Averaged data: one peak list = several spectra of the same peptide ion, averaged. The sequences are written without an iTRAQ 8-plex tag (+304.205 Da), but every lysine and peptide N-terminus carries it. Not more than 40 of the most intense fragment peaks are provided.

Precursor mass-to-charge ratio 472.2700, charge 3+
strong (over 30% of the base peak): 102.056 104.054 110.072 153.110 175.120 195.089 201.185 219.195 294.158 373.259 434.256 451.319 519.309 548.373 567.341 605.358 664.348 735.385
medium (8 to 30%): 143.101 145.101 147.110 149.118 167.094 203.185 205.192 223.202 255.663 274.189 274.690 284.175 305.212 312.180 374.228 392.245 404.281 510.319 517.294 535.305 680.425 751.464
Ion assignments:
y1 +R 175.120
y2 +V 274.189
y3 +V 373.259
y4 +H 510.319
y4 2+ 255.663
y5 +G 567.341
y5 2+ 284.175
y6 +I 680.425
y7 +A 751.464
b1 +E 434.256
b2 +T 535.305
b3 +E 664.348
b4 +A 735.385
b2-H2O 517.294
internal GH-CO 167.094
internal GH 195.089
internal GHV 294.158
immonium E 102.056
immonium H 110.072
tag ion 305.212
Matches:
- ETEAIGHVVR - near certain
Modified residues: only the fixed ones
Formula: C54[13C]7H103N18[15N]O19
Taxon: Escherichia coli
Order not fixed by the main ion series: none

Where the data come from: The material is from Escherichia coli. Ion dissociation was performed by HCD.